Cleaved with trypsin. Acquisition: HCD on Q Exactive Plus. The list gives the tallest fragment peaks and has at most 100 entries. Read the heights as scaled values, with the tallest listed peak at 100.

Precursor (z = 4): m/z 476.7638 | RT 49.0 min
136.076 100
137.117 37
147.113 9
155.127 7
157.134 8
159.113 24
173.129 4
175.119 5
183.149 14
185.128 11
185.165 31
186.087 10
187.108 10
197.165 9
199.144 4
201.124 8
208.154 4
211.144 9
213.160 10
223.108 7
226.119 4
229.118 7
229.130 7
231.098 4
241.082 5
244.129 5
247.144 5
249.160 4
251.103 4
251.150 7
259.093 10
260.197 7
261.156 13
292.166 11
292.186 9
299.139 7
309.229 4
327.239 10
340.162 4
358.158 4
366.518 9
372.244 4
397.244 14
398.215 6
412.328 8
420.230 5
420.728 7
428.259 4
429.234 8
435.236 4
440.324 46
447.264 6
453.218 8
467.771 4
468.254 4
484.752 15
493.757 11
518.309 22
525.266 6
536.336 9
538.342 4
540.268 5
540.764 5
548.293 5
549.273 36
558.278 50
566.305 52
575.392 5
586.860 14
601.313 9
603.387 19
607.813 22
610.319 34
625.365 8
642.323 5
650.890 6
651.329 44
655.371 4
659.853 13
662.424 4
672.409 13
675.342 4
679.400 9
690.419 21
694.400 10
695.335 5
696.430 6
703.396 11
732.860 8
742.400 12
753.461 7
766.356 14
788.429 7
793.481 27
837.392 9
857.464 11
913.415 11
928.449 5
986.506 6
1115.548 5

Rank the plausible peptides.
KVVLYSVEEYKPAHNK - 99%

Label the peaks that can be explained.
{"147.11": "y1 +K", "261.16": "y2 +N", "398.22": "y3 +H", "566.31": "y5 +PA", "694.40": "y6 +K", "857.46": "y7 +Y", "429.23": "y7++", "986.51": "y8 +E", "493.76": "y8++", "1115.55": "y9 +E", "558.28": "y9++", "607.81": "y10++ +V", "651.33": "y11++ +S", "732.86": "y12++ +Y", "327.24": "b3 +KVV", "440.32": "b4 +L", "603.39": "b5 +Y", "690.42": "b6 +S", "244.13": "y2-NH3", "549.27": "y5-NH3", "484.75": "y8-H2O++", "642.32": "y11-H2O++", "211.14": "b2-NH3", "309.23": "b3-H2O", "672.41": "b6-H2O", "412.33": "a4", "575.39": "a5", "662.42": "a6", "159.11": "SV-CO internal", "185.17": "VL-CO internal", "187.11": "SV internal", "199.14": "VV internal", "201.12": "VE-CO internal", "213.16": "VL internal", "223.11": "YS-CO internal", "229.12": "VE internal", "231.10": "EE-CO internal", "241.08": "EE-H2O internal", "251.10": "YS internal", "259.09": "EE internal", "292.17": "YK internal", "358.16": "VEE internal", "136.08": "Y immonium"}